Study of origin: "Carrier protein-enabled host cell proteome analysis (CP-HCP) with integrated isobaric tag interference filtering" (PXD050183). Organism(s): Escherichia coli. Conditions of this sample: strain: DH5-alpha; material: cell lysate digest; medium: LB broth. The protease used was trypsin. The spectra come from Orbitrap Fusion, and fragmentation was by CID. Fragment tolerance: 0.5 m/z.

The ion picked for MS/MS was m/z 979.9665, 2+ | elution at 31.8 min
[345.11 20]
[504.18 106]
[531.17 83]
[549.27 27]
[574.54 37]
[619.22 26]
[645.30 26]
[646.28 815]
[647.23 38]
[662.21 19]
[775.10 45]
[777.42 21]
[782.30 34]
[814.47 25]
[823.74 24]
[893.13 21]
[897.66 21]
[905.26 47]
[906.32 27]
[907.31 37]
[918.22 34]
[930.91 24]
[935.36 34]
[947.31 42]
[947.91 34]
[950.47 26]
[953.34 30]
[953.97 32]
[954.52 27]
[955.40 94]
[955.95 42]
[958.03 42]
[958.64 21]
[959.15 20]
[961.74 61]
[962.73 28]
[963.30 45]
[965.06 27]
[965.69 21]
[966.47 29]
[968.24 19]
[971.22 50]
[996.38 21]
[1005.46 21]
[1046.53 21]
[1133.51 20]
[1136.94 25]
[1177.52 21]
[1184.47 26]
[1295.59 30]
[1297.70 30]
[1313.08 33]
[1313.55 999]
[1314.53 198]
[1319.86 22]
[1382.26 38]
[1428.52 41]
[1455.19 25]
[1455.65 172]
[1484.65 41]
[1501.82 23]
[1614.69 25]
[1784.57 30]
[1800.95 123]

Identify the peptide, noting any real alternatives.
[TMT6plex]-DGEDPGYTLYDLSER
Certainty: very strong

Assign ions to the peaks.
b1+ 345.11, y4+ 504.18, b3+ 531.17, y5+ 619.22, b4+ 646.28, b4+ 13C 647.23, a7+ 935.36, b7+ 963.30, y8+ 996.38, b8-H2O+ 1046.53, b9+ 1177.52, y11-H2O+ 1295.59, y11+ 1313.55, y11+ 13C 1314.53, y12+ 1428.52, b11+ 1455.65, y14+ 1614.69

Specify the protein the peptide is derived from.
Glutamate decarboxylase beta (gadB, P69911), residues 384 to 398.

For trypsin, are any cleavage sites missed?
None.

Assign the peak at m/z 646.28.
The peak at m/z 646.28 is the ion b4+, which here means the first 4 residues (DGED), charge 1+.